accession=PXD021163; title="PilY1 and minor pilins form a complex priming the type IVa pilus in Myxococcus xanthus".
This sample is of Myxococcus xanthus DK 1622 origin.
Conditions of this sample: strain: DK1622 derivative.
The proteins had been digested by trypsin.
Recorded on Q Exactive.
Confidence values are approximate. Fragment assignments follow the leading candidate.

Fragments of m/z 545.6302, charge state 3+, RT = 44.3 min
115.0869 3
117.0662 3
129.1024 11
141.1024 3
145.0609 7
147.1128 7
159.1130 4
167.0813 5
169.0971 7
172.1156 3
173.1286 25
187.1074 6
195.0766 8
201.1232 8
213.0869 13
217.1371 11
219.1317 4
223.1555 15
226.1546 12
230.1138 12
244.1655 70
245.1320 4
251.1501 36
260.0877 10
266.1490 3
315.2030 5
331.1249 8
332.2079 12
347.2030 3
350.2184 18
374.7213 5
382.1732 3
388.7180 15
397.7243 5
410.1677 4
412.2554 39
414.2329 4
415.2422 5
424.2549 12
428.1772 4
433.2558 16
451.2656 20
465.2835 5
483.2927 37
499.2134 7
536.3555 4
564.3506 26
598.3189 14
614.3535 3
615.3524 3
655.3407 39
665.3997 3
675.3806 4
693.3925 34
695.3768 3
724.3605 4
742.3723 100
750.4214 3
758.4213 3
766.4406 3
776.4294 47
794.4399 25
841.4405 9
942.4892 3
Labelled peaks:
117.0662: internal SG-CO
129.1024: y1-H2O
141.1024: internal AP-CO
145.0609: internal SG
147.1128: y1
159.1130: internal VS-CO
169.0971: internal AP
173.1286: internal VT-CO
187.1074: internal VS
201.1232: internal VT
223.1555: a2
226.1546: y2-H2O
244.1655: y2
251.1501: b2
260.0877: internal SGD
266.1490: internal PAP
315.2030: y3
331.1249: internal SGDA
332.2079: b3-H2O
347.2030: b6++
350.2184: b3
388.7180: b7-H2O++
397.7243: b7++
412.2554: y4
433.2558: b4-H2O
451.2656: b4
483.2927: y5
536.3555: a5
564.3506: b5
598.3189: y6
655.3407: y7
665.3997: a6
675.3806: b6-H2O
693.3925: b6
724.3605: y8-H2O
742.3723: y8
766.4406: a7
776.4294: b7-H2O
794.4399: b7
841.4405: y9
942.4892: y10
ID: HLVTLETVSGDAPAPK [0.99]
Mods: none
Chemical formula: C72H119N19O24
Monoisotopic mass: 1633.8675 Da
Precursor error: +0.8 ppm
Explained intensity: 85%
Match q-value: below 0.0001
Taxon: Myxococcus xanthus
Precursor neutral mass: 1633.869 Da
Order not fixed by the main ion series: H1-L2